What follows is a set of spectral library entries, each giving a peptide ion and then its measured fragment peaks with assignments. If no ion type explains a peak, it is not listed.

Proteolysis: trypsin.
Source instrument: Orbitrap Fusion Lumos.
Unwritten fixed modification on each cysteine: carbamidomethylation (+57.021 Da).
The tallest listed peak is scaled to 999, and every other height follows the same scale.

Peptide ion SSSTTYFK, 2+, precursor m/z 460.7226
120.081 115 imm. F
129.102 285 y1-H2O
130.086 191 y1-NH3
136.075 164 imm. Y
147.076 999 a2
147.113 318 y1
157.061 175 b2-H2O
175.071 550 b2
237.122 72 int. TY-CO
244.093 154 b3-H2O
265.116 70 int. TY
272.124 226 int. STT-H2O
276.168 117 y2-H2O
290.134 46 int. STT
294.180 578 y2
457.244 254 y3
558.292 237 y4
659.336 229 y5
746.370 646 y6
833.404 65 y7
Estimated confidence: firm, 99%